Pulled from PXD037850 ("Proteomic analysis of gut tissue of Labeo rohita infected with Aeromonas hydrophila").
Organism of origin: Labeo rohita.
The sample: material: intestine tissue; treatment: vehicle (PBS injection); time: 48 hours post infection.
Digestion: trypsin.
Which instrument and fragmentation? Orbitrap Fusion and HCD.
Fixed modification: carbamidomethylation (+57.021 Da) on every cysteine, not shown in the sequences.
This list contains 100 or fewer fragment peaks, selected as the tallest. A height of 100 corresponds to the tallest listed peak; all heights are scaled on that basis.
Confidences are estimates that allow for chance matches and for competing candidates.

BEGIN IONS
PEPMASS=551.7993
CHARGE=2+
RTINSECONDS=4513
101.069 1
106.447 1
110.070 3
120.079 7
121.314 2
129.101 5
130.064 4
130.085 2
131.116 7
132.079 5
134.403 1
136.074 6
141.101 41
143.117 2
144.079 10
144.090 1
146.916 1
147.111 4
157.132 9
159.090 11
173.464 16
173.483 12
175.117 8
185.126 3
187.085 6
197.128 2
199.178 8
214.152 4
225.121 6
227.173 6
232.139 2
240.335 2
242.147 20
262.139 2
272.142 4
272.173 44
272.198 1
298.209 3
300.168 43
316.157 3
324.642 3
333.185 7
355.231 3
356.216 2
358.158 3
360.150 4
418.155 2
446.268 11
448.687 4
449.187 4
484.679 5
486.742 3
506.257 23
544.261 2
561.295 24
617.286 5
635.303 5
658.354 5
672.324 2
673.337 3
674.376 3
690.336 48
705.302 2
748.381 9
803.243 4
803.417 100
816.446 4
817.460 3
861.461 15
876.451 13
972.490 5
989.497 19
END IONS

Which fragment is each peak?
803.417 y7 | 690.336 y6 | 272.173 a2 | 300.168 b2 | 561.295 y5 | 989.497 y8 | 159.090 immonium W | 446.268 y4 | 175.117 y1 | 333.185 y3 | 272.142 y5-18^2+ | 358.158 IED internal | 316.157 y3-17 | 486.742 y8-17^2+ | 672.324 y6-18 | 232.139 y2

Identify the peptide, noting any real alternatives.
IWIEDITGR, firm
Likely interfering peptide: LQLLEPFDK [z=2] - 147.111 y1 | 242.147 b2 | 262.139 y2 | 355.231 b3 | 506.257 y4 | 748.381 y6 | 861.461 y7